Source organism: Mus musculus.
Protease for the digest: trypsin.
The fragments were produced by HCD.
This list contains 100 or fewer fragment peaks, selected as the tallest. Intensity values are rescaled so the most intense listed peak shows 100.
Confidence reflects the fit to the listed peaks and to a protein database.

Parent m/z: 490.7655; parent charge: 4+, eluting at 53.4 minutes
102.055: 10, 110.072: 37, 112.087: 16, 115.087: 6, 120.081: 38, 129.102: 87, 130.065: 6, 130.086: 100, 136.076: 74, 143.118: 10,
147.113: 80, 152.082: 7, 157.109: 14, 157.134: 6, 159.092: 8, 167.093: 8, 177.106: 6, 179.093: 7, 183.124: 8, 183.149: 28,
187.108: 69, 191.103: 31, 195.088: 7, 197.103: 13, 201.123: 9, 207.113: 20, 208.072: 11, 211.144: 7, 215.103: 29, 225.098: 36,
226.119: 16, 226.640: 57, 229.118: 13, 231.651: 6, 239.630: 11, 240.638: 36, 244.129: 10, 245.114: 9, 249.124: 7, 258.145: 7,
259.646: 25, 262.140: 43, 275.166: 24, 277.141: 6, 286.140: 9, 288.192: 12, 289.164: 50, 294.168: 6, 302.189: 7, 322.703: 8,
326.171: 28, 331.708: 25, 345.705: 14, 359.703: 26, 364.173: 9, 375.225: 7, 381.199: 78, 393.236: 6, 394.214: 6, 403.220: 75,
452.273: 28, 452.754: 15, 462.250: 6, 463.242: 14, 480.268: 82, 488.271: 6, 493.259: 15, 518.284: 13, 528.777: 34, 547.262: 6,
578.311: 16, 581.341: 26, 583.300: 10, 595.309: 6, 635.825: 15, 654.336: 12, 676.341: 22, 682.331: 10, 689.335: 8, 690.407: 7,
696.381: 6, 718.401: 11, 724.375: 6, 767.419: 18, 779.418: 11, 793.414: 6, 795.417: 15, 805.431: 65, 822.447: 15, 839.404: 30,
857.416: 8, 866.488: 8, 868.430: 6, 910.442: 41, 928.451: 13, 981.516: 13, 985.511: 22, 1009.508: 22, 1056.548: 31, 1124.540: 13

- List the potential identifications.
  * SHRVPLDVAYARGYLDK (99%)

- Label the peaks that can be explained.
    110.072 imm(H)
  112.087 imm(R-NH3)
  129.102 y1-H2O
  130.086 y1-NH3
  136.076 imm(Y)
  147.113 y1
  183.149 int. PL-CO
  187.108 int. DV-CO
  191.103 b3^2
  197.103 a2
  201.123 int. LD-CO
  211.144 int. PL
  215.103 int. DV
  225.098 b2
  229.118 int. LD
  240.638 b4^2
  244.129 y2-H2O
  245.114 y2-NH3
  262.140 y2
  286.140 int. DVA
  289.164 b5^2
  294.168 int. HR
  326.171 int. PLD
  345.705 b6^2
  364.173 b3-NH3
  375.225 y3
  381.199 b3
  393.236 int. HRV
  394.214 b7-H2O^2
  403.220 b7^2
  452.273 a4
  452.754 b8^2
  463.242 b4-NH3
  480.268 b4
  488.271 b9^2
  493.259 y8^2
  528.777 y9^2
  578.311 y10^2
  595.309 y5
  635.825 y11^2
  690.407 b6
  793.414 b14^2
  805.431 b7
  822.447 y7
  985.511 y8
  1056.548 y9

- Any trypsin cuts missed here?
  Count: 2. Location: after R3 and R12.